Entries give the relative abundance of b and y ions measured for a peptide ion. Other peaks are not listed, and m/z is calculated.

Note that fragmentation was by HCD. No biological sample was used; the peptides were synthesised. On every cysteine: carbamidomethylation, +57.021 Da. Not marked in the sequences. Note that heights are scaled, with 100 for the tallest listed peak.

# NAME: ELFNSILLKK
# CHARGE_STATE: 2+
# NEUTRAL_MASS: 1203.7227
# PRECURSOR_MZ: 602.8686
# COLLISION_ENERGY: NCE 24
Mass | Rel. Int. % | assignment
147.1128 | 24 | y1
243.1339 | 52 | b2
275.2078 | 31 | y2
388.2918 | 19 | y3
390.2024 | 8 | b3
408.2711 | 8 | y7++
481.8053 | 69 | y8++
501.3759 | 18 | y4
504.2453 | 2 | b4
538.3474 | 28 | y9++
591.2773 | 6 | b5
614.4600 | 12 | y5
701.4920 | 32 | y6
704.3614 | 6 | b6
815.5349 | 56 | y7
817.4454 | 6 | b7
930.5295 | 3 | b8
962.6033 | 100 | y8
1058.6245 | 3 | b9
//

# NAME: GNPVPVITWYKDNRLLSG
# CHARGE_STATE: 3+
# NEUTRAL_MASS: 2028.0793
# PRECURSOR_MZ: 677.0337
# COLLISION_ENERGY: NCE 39
Mass | Rel. Int. % | assignment
163.0713 | 10 | y2
172.0717 | 71 | b2
269.1244 | 53 | b3
626.3276 | 12 | y10++
659.3835 | 100 | y6
676.8515 | 29 | y11++
733.3936 | 17 | y12++
774.4105 | 49 | y7
782.9277 | 9 | y13++
831.4541 | 53 | y14++
902.5054 | 62 | y8
1065.5687 | 86 | y9
1251.6481 | 68 | y10
1352.6957 | 66 | y11
1465.7798 | 24 | y12
1564.8481 | 9 | y13
//

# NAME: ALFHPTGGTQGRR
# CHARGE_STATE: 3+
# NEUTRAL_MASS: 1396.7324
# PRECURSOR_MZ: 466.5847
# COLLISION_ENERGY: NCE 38
Mass | Rel. Int. % | assignment
175.1190 | 20 | y1
185.1284 | 9 | b2
309.1775 | 1 | y5++
337.6883 | 1 | y6++
366.1990 | 7 | y7++
388.2415 | 1 | y3
391.2032 | 1 | b8++
416.7228 | 13 | y8++
465.2492 | 100 | y9++
469.2558 | 1 | b4
533.7787 | 7 | y10++
607.3129 | 5 | y11++
731.3907 | 5 | y7
832.4384 | 6 | y8
929.4911 | 6 | y9
//

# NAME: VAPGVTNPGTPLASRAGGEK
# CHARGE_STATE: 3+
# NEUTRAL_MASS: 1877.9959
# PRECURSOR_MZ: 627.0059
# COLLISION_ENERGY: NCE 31
Mass | Rel. Int. % | assignment
147.1128 | 8 | y1
171.1128 | 15 | b2
268.1656 | 1 | b3
325.1870 | 4 | b4
388.2065 | 2 | y8++
390.1983 | 1 | y4
424.2554 | 2 | b5
444.7485 | 1 | y9++
461.2354 | 2 | y5
493.2749 | 43 | y10++
525.3031 | 1 | b6
543.7988 | 5 | y11++
572.3094 | 7 | y12++
617.3365 | 1 | y6
620.8359 | 100 | y13++
639.3461 | 1 | b7
677.8573 | 22 | y14++
704.3686 | 5 | y7
728.3812 | 42 | y15++
775.4057 | 9 | y8
777.9153 | 11 | y16++
806.4261 | 31 | y17++
854.9525 | 40 | y18++
888.4897 | 3 | y9
890.4710 | 2 | y19++
985.5425 | 29 | y10
1086.5902 | 1 | y11
1143.6117 | 1 | y12
1240.6644 | 8 | y13
1354.7074 | 1 | y14
1455.7550 | 1 | y15
//

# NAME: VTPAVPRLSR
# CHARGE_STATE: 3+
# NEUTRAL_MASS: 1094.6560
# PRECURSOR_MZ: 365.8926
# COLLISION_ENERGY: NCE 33
Mass | Rel. Int. % | assignment
175.1190 | 28 | y1
201.1234 | 16 | b2
262.1510 | 3 | y2
314.6981 | 19 | y5++
364.2323 | 19 | y6++
369.2133 | 1 | b4
375.2350 | 4 | y3
399.7509 | 65 | y7++
448.2773 | 100 | y8++
461.2794 | 24 | b9++
531.3362 | 1 | y4
628.3889 | 7 | y5
721.4355 | 2 | b7
727.4573 | 1 | y6
798.4944 | 2 | y7
//

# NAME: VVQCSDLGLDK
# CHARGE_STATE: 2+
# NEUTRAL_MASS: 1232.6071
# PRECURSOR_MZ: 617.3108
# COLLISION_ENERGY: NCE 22
Mass | Rel. Int. % | assignment
147.1128 | 3 | y1
199.1441 | 38 | b2
262.1397 | 9 | y2
327.2027 | 21 | b3
375.2238 | 2 | y3
432.2453 | 12 | y4
454.2131 | 1 | y8++
487.2333 | 5 | b4
518.2424 | 100 | y9++
567.7766 | 20 | y10++
574.2654 | 2 | b5
660.3563 | 4 | y6
689.2923 | 2 | b6
747.3883 | 15 | y7
802.3763 | 2 | b7
859.3978 | 2 | b8
907.4189 | 33 | y8
972.4819 | 2 | b9
1035.4775 | 35 | y9
1087.5088 | 1 | b10
1134.5459 | 2 | y10
//

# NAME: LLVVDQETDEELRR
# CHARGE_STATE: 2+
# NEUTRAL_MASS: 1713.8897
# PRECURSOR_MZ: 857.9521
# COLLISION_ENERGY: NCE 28
Mass | Rel. Int. % | assignment
175.1190 | 19 | y1
227.1754 | 31 | b2
326.2438 | 18 | b3
331.2201 | 1 | y2
425.3122 | 4 | b4
444.3041 | 7 | y3
459.7356 | 3 | y7++
524.2569 | 1 | y8++
540.3392 | 3 | b5
573.3467 | 6 | y4
588.2862 | 100 | y9++
645.7997 | 7 | y10++
668.3978 | 1 | b6
695.3339 | 9 | y11++
702.3893 | 31 | y5
744.8681 | 17 | y12++
797.4404 | 4 | b7
801.4101 | 8 | y13++
817.4163 | 3 | y6
898.4880 | 1 | b8
918.4639 | 6 | y7
1013.5150 | 10 | b9
1047.5065 | 3 | y8
1142.5576 | 1 | b10
1175.5651 | 4 | y9
1271.6001 | 1 | b11
1290.5920 | 5 | y10
1389.6605 | 3 | y11
1540.7853 | 8 | b13
//

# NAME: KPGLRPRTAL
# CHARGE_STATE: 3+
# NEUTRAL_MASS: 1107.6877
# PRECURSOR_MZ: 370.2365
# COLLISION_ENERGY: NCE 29
Mass | Rel. Int. % | assignment
132.1019 | 1 | y1
203.1390 | 1 | y2
226.1550 | 1 | b2
357.2245 | 1 | y6++
413.7665 | 1 | y7++
442.2773 | 5 | y8++
460.2878 | 1 | y4
489.3038 | 1 | b9++
490.8036 | 100 | y9++
557.3406 | 2 | y5
//

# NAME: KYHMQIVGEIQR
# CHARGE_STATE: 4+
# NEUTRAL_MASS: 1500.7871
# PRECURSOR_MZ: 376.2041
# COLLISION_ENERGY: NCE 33
Mass | Rel. Int. % | assignment
175.1190 | 40 | y1
208.6344 | 4 | y3++
215.1159 | 1 | b3++
280.6361 | 4 | b4++
292.1656 | 2 | b2
303.1775 | 100 | y2
344.6654 | 27 | b5++
401.2074 | 15 | b6++
416.2616 | 32 | y3
429.2245 | 8 | b3
450.7416 | 2 | b7++
479.2524 | 3 | b8++
545.3042 | 3 | y4
560.2650 | 7 | b4
602.3256 | 10 | y5
688.3235 | 25 | b5
900.4760 | 1 | b7
957.4975 | 3 | b8
//